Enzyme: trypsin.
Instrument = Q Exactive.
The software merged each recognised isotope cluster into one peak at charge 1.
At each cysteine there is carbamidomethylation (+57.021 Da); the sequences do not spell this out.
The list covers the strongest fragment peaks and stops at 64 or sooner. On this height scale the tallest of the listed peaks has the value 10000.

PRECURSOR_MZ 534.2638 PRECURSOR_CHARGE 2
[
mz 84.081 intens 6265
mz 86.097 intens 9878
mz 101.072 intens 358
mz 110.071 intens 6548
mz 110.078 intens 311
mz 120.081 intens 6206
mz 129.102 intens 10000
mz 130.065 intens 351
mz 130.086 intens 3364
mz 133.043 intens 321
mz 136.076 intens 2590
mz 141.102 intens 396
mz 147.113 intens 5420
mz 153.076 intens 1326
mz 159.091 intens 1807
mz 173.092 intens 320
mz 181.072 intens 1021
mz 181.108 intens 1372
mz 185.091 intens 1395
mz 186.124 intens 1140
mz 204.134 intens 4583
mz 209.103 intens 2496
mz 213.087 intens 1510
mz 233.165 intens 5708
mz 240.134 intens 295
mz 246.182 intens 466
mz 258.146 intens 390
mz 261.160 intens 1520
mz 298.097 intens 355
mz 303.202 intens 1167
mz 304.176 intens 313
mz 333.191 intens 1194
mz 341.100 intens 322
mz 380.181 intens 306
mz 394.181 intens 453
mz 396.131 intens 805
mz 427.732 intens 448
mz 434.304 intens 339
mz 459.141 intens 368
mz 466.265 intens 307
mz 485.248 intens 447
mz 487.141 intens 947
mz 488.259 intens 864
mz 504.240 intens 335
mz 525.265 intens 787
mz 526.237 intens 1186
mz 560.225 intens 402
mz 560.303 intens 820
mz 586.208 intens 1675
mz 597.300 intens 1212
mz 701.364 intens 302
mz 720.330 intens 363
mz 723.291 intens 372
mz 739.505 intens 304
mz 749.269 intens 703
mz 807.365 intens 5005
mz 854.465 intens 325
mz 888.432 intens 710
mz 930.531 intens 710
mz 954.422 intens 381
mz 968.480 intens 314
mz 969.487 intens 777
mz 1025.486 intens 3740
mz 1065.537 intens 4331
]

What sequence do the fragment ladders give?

In neutral form, the 2+ precursor at m/z 534.2638 has a mass of 1066.513 Da.

From the C-terminus, the y series, with water plus one proton (19.018) as its origin:
y1 147.113: +128.095 = K
y2 246.182: +99.069 = V
y? 560.303: +314.121 = tentatively Q + W, order unknown
y? 720.330: +160.027 = C(+57.02)
y? 807.365: +87.035 = S
y? 954.422: +147.057 = F
From the final y ion to the full peptide (MH+): 113.10 = L/I

Combined: LFSC(314.121 Da)VK. These steps give only the mass of each gap. Each L may be isoleucine.

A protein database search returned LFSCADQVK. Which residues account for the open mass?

314.121: ADQ, 314.123 by calculation
Total: 1066.512 Da calculated, 1066.513 Da from the precursor.

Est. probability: 99%
Ion assignments:
| m/z | ion |
|---|---|
| 147.11 | y1 |
| 246.18 | y2 |
| 560.30 | y5 |
| 720.33 | y6 |
| 807.37 | y7 |
| 954.42 | y8 |
| 261.16 | b2 |
| 129.10 | y1-18 |
| 130.09 | y1-17 |
| 233.17 | a2 |
| 525.27 | prec-18^2+ |
| 84.08 | imm K-17 |
| 86.10 | imm L/I |
| 101.07 | imm Q |
| 120.08 | imm F |
| 133.04 | imm C(cam) |